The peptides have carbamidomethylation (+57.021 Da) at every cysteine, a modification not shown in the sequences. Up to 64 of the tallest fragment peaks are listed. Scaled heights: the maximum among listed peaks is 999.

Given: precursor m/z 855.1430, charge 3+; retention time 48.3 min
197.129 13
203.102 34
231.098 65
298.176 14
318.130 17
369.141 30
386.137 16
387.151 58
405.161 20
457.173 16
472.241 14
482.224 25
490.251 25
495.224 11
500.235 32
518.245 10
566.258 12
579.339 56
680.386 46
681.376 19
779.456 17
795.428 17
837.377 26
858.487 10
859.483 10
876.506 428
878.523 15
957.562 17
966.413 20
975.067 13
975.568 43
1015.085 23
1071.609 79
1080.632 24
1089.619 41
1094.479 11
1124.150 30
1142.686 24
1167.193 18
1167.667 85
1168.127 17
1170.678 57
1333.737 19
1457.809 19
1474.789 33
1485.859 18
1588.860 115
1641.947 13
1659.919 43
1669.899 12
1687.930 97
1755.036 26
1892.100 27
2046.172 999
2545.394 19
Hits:
* TESSLPGHLRPSVINVPVTPGIHR (near certain)
Molecular formula: C113H187N35O33
Calculated mass: 2562.4031 Da
Share of listed intensity explained: 82%
Bond coverage: 15 of 23
Precursor neutral mass: 2562.407 Da
Order not shown by the fragments: T1-E2, P11-I14, P20-R24
Annotated peaks: y5 (579.339); y6 (680.386); y7 (779.456); y8 (876.506); y9 (975.568); y10 (1089.619); y14 (1485.859); y15 (1641.947); y16 (1755.036); y17 (1892.100); y18++ (975.067); y19 (2046.172); b2 (231.098); b3 (318.130); b4 (405.161); b5 (518.245); b14 (1474.789); b15 (1588.860); b16 (1687.930); y8-H2O (858.487); y8-NH3 (859.483); y9-H2O (957.562); y10-H2O (1071.609); y19-NH3++ (1015.085); b4-H2O (387.151); b5-H2O (500.235); b16-H2O (1669.899); a2 (203.102); a5 (490.251); a16 (1659.919); int. VP (197.129); int. SLP (298.176)

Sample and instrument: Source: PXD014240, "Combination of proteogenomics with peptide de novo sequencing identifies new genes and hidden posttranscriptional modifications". Derived from Sordaria macrospora. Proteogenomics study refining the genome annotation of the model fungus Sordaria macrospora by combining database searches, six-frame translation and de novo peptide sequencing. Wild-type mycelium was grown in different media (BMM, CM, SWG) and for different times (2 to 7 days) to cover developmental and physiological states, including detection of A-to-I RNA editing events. Recorded for this sample: strain: R19027 (wild type); genotype: wild type; genome: PRJNA391581; material: mycelium; time: 7 days; medium: BMM liquid medium; method: trypsin digestion, pH 8. Proteolytic enzyme: trypsin.